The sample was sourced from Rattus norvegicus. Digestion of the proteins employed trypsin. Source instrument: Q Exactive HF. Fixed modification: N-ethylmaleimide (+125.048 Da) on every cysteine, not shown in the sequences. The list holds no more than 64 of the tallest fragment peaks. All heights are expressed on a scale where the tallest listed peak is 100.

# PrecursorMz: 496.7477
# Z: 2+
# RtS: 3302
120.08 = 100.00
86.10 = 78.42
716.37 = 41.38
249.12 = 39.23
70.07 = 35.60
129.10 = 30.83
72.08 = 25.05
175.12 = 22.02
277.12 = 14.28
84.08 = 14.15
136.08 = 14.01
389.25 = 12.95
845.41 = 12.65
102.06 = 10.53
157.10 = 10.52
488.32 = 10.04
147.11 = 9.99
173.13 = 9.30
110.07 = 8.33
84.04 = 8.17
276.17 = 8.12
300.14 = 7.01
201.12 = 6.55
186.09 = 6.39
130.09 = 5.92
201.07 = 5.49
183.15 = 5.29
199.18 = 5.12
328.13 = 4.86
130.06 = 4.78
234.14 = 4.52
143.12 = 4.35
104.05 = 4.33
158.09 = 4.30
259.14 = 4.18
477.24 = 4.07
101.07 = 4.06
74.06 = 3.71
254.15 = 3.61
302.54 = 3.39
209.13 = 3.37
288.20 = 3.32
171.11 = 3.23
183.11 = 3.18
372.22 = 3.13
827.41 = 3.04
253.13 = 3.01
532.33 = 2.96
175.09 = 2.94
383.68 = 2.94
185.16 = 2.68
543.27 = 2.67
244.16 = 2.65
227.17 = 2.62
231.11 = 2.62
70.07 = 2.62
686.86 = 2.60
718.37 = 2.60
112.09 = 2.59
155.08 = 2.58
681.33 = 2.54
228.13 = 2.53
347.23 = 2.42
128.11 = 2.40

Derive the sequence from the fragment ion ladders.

With a charge of 2+, the precursor at m/z 496.7477 amounts to 991.481 Da as a neutral molecule.

The y ladder begins at 19.018 (water plus a proton) and is read from the C-terminus:
y1 175.12: +156.10 = R
y2 276.17: +101.05 = T
y3 389.25: +113.08 = L/I
y4 488.32: +99.07 = V
y5 716.37: +228.05 = C(+125.05)
y6 845.41: +129.04 = E
From: last y ion; to: whole peptide (MH+); difference: 147.08 = F

So the match is FECVLTR, and its mass works out to 991.480 Da. The masses do not tell L from I, so that choice is not read from the ladders.

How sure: 0.99
Peaks accounted for: 72.08: V immonium, 74.06: T immonium, 84.04: E-18 immonium, 86.10: L/I immonium, 102.06: E immonium, 112.09: R-17 immonium, 120.08: F immonium, 158.09: y1-17, 175.12: y1, 249.12: a2, 259.14: y2-17, 276.17: y2, 277.12: b2, 300.14: internal CV-28, 328.13: internal CV, 372.22: y3-17, 389.25: y3, 488.32: y4, 716.37: y5, 827.41: y6-18, 845.41: y6